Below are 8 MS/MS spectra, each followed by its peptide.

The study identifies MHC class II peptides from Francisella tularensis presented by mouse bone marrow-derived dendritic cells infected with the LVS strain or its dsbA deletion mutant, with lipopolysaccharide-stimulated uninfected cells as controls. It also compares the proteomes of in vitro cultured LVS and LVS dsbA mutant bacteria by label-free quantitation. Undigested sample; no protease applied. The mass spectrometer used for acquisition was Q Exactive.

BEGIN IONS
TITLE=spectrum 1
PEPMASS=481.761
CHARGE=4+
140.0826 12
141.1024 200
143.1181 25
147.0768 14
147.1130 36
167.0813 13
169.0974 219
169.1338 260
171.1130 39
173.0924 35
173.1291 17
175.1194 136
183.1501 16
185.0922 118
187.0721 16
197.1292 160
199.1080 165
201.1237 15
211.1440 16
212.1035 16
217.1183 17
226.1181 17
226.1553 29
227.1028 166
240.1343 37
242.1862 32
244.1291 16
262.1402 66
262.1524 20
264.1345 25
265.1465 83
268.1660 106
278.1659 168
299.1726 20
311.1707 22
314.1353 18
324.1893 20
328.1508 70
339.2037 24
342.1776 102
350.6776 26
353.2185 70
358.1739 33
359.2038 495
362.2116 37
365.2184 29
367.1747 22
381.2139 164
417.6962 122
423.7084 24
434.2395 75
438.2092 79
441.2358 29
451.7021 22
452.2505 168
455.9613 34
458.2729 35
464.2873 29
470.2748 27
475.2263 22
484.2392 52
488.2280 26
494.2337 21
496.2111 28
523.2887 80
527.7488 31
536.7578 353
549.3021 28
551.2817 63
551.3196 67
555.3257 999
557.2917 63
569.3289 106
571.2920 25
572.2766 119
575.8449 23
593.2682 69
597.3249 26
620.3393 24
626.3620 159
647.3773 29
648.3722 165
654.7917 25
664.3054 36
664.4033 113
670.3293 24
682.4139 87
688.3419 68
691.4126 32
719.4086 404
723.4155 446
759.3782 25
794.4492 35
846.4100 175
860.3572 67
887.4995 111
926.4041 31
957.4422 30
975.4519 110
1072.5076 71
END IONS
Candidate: IKTPEIVAPESAHAAFDK
Confidence: 99%
Peak identities: y(10)++ 536.76 | y(8) 846.41 | y(11)++ 572.28 | b(6)-H2O 664.40 | y(9) 975.45 | b(5) 569.33 | b(6) 682.41 | y(10) 1072.51 | y(6) 688.34 | b(5)-H2O 551.32 | y(2) 262.14 | y(5) 551.28 | y(1) 147.11 | y(10)+++ 358.17 | b(2) 242.19 | y(10)-H2O++ 527.75 | y(9)-H2O 957.44 | y(9)++ 488.23 | y(7) 759.38 | y(8)++ 423.71 | y(6)-H2O 670.33 | y(2)-H2O 244.13

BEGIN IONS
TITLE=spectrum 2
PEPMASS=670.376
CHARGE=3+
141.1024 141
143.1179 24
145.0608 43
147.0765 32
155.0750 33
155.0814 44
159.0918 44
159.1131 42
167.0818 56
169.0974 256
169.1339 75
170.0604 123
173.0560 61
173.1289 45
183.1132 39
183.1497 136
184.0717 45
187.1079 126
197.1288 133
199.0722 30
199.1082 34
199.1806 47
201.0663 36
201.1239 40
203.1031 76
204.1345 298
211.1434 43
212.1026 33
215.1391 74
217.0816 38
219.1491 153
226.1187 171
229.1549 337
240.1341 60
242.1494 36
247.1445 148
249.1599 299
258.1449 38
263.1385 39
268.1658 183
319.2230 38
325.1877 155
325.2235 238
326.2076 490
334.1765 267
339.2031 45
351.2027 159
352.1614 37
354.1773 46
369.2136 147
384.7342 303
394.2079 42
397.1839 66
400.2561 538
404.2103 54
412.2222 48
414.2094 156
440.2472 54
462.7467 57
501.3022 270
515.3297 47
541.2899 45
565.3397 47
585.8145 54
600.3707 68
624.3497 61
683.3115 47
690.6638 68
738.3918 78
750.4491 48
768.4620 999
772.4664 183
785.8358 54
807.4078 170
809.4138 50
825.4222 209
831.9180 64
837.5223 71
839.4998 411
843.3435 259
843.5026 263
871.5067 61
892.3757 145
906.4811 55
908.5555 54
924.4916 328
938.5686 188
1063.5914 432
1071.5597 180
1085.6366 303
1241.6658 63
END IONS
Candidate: KNGNPLNSVFVAPAVTPVKG
Confidence: 99%
Peak identities: y(8) 768.46 | y(4) 400.26 | y(9) 839.50 | b(9) 924.49 | y(8)++ 384.73 | y(11) 1085.64 | y(2) 204.13 | y(5) 501.30 | internal SVF 334.18 | internal AP 169.10 | internal PVK 325.22 | b(8) 825.42 | y(10) 938.57 | internal VAP 268.17 | b(10) 1071.56 | b(2)-NH3 226.12 | b(8)-H2O 807.41 | b(4) 414.21 | internal NPL 325.19 | internal VF-CO 219.15 | internal VF 247.14 | internal PAVT 369.21 | internal AP-CO 141.10 | internal PL-CO 183.15 | internal PV 197.13 | y(2)-NH3 187.11 | b(7) 738.39 | internal PV-CO 169.13 | y(6) 600.37 | b(4)-NH3 397.18 | b(12) 1241.67 | b(6) 624.35 | internal APA 240.13 | b(9)++ 462.75 | b(9)-H2O 906.48 | b(8)-H2O++ 404.21 | b(11)++ 585.81 | y(8)-H2O 750.45 | internal PLNS 412.22 | internal VAPA 339.20 | internal VT-CO 173.13 | internal PL 211.14 | internal VT 201.12 | internal VT-H2O 183.11 | y(5)-H2O++ 242.15 | internal TP 199.11 | internal NP 212.10

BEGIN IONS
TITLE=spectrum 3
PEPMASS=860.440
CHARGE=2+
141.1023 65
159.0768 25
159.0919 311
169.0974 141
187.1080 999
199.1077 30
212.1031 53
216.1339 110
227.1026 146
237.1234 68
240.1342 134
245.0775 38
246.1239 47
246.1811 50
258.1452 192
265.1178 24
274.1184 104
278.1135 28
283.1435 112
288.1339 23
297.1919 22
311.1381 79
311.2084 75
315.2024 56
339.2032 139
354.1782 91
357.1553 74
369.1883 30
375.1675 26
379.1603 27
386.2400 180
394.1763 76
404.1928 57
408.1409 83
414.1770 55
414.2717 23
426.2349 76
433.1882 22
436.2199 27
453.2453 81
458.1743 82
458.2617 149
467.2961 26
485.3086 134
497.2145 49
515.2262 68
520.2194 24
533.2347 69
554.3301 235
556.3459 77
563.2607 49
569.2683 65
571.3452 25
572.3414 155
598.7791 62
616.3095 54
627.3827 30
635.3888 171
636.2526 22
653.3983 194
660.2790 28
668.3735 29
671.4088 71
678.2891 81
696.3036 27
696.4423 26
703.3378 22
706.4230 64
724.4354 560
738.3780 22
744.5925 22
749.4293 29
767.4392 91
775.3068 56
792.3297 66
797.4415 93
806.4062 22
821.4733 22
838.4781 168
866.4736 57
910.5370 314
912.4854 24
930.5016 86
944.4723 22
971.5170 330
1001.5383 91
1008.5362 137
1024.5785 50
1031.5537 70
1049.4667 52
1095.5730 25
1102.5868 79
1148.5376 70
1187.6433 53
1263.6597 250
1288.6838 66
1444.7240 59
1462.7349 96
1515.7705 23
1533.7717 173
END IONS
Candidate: GTSWTYNPAAVSKVAPA
Confidence: 99%
Peak identities: y(2) 187.11 | y(8)-H2O 724.44 | y(10) 910.54 | immonium W 159.09 | y(6)-H2O 554.33 | y(7)-H2O 653.40 | y(3) 258.15 | internal AVSK 386.24 | b(15) 1533.77 | y(6) 572.34 | y(2)-H2O 169.10 | y(4)-H2O 339.20 | y(3)-H2O 240.13 | y(5) 485.31 | internal SK 216.13 | internal SW 274.12 | b(14) 1462.73 | internal NPAA 354.18 | b(6)-H2O 678.29 | internal PAAVS 426.23 | internal TSW-H2O 357.16 | y(7) 671.41 | b(11) 1148.54 | b(5) 533.23 | internal TY-CO 237.12 | b(5)-H2O 515.23 | y(13) 1288.68 | b(7)-H2O 792.33 | b(14)-H2O 1444.72 | internal VSK 315.20 | b(4)-H2O 414.18 | y(12) 1187.64 | internal NP 212.10 | b(10) 1049.47 | y(11) 1024.58 | internal SW-CO 246.12 | internal YN 278.11 | b(6) 696.30 | internal TYN 379.16 | internal TSW 375.17 | b(2) 159.08 | internal TY 265.12 | internal WT 288.13 | internal VSKV 414.27 | b(15)-H2O 1515.77 | internal VSK-H2O 297.19

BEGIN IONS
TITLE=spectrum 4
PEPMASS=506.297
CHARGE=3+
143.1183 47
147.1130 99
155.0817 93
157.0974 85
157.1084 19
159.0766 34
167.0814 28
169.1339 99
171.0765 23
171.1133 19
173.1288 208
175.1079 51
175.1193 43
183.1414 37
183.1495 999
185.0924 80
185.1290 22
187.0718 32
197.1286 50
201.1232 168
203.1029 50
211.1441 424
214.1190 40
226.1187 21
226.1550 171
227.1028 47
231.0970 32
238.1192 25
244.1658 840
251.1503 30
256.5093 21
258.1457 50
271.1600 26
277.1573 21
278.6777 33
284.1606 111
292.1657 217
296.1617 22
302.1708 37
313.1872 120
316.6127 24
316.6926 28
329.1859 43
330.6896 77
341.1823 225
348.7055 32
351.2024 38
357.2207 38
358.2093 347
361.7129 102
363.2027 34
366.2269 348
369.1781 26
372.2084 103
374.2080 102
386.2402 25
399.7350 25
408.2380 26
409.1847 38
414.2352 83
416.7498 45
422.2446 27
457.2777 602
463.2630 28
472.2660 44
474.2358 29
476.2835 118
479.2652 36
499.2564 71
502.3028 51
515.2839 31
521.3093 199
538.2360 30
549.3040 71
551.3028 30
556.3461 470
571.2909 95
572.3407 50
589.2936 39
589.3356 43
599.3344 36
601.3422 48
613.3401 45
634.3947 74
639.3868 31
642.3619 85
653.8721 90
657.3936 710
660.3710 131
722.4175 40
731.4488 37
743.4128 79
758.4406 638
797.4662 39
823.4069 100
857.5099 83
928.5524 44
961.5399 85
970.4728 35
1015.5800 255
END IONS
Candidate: PIYKSAVTTVVNPK
Confidence: 99%
Peak identities: a(2) 183.15 | y(2) 244.17 | y(6) 657.39 | y(7) 758.44 | y(4) 457.28 | y(5) 556.35 | b(2) 211.14 | y(3) 358.21 | y(10) 1015.58 | y(3)-NH3 341.18 | internal YK 292.17 | internal VT-CO 173.13 | y(2)-H2O 226.16 | internal VT 201.12 | b(6) 660.37 | internal VVN 313.19 | internal VTT-H2O 284.16 | b(3) 374.21 | y(1) 147.11 | y(12)++ 653.87 | b(9) 961.54 | b(6)-H2O 642.36 | y(8) 857.51 | internal TVVN 414.24 | internal TT-H2O 185.09 | b(6)++ 330.69 | b(4) 502.30 | internal TT-CO 175.11 | internal SAV 258.15 | y(11)++ 572.34 | internal TT 203.10 | internal AV-CO 143.12 | y(9) 928.55 | b(9)-H2O++ 472.27 | b(5) 589.34 | internal VN 214.12 | internal VTT 302.17 | internal SA 159.08 | y(5)++ 278.68 | y(6)-H2O 639.39 | internal KSAV 386.24 | internal IY 277.16 | internal AV 171.11

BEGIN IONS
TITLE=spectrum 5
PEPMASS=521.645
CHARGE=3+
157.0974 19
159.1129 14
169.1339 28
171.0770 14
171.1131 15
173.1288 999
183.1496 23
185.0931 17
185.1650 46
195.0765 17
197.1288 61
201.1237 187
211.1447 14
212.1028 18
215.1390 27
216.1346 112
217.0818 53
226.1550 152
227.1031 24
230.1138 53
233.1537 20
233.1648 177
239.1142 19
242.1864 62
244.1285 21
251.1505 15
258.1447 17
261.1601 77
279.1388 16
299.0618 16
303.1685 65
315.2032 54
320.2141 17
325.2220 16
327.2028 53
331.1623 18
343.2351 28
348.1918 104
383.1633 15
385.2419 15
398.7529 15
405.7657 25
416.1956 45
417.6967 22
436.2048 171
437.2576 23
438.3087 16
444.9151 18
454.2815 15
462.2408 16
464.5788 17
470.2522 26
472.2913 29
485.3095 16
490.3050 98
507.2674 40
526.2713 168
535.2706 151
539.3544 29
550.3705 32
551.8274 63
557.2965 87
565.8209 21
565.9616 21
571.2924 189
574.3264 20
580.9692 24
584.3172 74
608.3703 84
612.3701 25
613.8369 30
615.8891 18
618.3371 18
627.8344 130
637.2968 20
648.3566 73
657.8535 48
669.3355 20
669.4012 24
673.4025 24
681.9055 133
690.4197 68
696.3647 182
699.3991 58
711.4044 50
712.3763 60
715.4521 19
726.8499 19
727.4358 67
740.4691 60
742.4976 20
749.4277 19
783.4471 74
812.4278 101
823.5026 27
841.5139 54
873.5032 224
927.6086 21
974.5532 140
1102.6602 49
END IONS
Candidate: SLFLKTPKIVSSKD
Confidence: 99%
Peak identities: a(2) 173.13 | y(8) 873.50 | b(2) 201.12 | internal LF-CO 233.16 | y(4) 436.20 | internal PK 226.16 | y(5) 535.27 | y(9) 974.55 | y(12)++ 681.91 | internal SK 216.13 | b(3) 348.19 | internal FLKT 490.31 | y(11)++ 608.37 | internal LF 261.16 | y(6) 648.36 | b(6) 690.42 | internal SSK 303.17 | y(10)++ 551.83 | internal LK 242.19 | internal KTP 327.20 | internal LKT 343.24 | internal PKIVSS 612.37 | y(8)++ 437.26 | y(2)-H2O 244.13 | y(3)-H2O 331.16 | internal LKT-H2O 325.22 | internal PKIV 438.31

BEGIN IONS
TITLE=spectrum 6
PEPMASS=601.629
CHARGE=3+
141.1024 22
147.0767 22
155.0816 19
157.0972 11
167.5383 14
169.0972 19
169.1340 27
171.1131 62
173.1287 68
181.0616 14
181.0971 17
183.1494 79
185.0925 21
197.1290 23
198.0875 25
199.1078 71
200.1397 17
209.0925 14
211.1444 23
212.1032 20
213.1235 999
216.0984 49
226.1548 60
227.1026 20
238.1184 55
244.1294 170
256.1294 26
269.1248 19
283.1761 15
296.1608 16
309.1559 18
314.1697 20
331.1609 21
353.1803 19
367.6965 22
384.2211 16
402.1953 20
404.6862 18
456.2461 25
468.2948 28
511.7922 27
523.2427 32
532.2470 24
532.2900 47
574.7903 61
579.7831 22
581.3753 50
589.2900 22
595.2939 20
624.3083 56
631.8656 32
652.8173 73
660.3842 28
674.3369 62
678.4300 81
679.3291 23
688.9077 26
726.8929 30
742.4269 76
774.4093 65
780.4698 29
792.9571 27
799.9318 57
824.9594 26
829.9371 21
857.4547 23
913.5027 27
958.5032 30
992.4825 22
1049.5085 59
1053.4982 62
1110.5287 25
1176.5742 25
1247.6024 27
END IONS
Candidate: PTGPPPYHESLAGASQPP
Confidence: 90%
Peak identities: y(2) 213.12 | b(13)++ 652.82 | b(2) 199.11 | a(2) 171.11 | b(12)++ 624.31 | b(3)-H2O 238.12 | internal SQ 216.10 | b(10)-H2O++ 523.24 | b(12) 1247.60 | b(3) 256.13 | internal SQ-H2O 198.09 | b(11) 1176.57 | b(10)++ 532.25 | b(14)-H2O++ 679.33 | b(11)-H2O++ 579.78 | b(4) 353.18 | internal GP 155.08 | b(2)-H2O 181.10

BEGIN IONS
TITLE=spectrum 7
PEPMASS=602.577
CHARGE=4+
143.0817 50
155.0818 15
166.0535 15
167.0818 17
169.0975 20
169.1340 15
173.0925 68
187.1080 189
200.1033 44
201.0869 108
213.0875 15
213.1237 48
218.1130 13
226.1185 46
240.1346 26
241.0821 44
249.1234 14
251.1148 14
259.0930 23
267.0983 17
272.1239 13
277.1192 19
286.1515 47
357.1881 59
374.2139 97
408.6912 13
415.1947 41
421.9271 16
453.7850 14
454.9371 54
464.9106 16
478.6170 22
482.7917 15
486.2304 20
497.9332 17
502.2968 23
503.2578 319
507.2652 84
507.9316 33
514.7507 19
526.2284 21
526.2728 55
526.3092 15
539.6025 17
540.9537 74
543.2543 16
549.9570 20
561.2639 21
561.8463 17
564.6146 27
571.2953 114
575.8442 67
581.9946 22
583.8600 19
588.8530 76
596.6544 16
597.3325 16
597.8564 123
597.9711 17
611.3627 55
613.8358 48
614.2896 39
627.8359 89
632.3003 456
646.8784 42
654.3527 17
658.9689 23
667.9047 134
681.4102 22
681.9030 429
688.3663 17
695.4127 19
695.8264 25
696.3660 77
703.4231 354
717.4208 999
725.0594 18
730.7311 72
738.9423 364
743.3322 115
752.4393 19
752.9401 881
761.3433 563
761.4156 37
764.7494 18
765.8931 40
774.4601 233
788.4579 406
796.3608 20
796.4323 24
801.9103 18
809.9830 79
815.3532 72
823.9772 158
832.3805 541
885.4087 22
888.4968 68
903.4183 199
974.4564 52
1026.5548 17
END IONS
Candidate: [Acetyl]-AVAGAKRRAVATPAAAAAEEERQA
Confidence: 99%
Peak identities: b(15)++ 717.42 | b(16)++ 752.94 | y(6) 761.34 | y(7) 832.38 | y(5) 632.30 | b(14)++ 681.90 | b(17)++ 788.46 | y(4) 503.26 | y(8) 903.42 | b(18)++ 823.98 | b(12)++ 597.86 | y(6)-H2O 743.33 | y(17)+++ 571.30 | y(2)-NH3 201.09 | y(3) 374.21 | b(12)-H2O++ 588.85 | b(22)+++ 730.73 | y(7)-NH3 815.35 | internal AT 173.09 | b(19)++ 888.50 | y(3)-NH3 357.19 | b(14)+++ 454.94 | y(9) 974.46 | internal AA 143.08 | b(2) 213.12 | internal ER 286.15 | internal EE-H2O 241.08 | y(2)-H2O 200.10 | internal EER 415.19 | y(5)-H2O 614.29 | internal PAA 240.13 | b(16)+++ 502.30 | internal EE 259.09 | y(8)-H2O 885.41 | b(15)+++ 478.62 | y(4)-NH3 486.23 | internal PA 169.10 | internal EERQ 543.25 | internal AT-H2O 155.08 | y(2) 218.11 | internal AAE 272.12

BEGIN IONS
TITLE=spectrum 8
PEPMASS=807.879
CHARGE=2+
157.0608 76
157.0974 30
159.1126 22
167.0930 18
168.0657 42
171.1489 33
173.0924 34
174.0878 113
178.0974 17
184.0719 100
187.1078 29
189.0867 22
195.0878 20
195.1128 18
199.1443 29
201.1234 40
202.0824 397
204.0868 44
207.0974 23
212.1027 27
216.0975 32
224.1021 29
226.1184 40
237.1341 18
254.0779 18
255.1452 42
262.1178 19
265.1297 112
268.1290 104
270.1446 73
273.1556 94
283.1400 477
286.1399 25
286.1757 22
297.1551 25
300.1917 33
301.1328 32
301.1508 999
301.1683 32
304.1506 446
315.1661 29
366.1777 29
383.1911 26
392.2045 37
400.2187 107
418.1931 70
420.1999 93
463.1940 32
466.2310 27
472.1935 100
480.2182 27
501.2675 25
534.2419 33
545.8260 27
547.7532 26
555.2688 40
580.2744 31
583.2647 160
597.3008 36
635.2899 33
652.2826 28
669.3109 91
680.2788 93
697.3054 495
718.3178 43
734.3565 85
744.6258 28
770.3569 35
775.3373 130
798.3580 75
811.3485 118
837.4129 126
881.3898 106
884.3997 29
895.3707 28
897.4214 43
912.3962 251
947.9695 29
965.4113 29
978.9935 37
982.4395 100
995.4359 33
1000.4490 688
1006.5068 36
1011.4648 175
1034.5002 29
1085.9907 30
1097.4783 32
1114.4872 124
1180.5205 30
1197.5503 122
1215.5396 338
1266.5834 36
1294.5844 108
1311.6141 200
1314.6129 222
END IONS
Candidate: NSVVTNPQGHYNPST
Confidence: 99%
Peak identities: b(3) 301.15 | y(9) 1000.45 | internal PQGHYN 697.31 | b(3)-H2O 283.14 | y(3) 304.15 | b(2) 202.08 | y(11) 1215.54 | y(12) 1314.61 | b(12) 1311.61 | internal PQGHY 583.26 | y(7) 775.34 | y(10) 1114.49 | a(2) 174.09 | b(12)-NH3 1294.58 | b(4) 400.22 | y(9)-H2O 982.44 | b(2)-H2O 184.07 | internal GHYN 472.19 | a(3) 273.16 | internal PQGH 420.20 | y(4) 418.19 | y(6) 718.32 | internal PQ 226.12 | internal VT 201.12 | b(6)-H2O 597.30 | a(10) 1006.51 | internal VV-CO 171.15 | internal VVT 300.19 | internal TN 216.10 | b(10) 1034.50 | internal VTN 315.17 | internal SV 187.11 | internal VV 199.14 | internal NP 212.10 | b(4)-NH3 383.19 | internal VTN-H2O 297.16 | y(3)-H2O 286.14 | b(5) 501.27 | y(2) 207.10 | internal SVV 286.18 | internal SV-CO 159.11 | y(2)-H2O 189.09 | internal GH 195.09 | internal GH-CO 167.09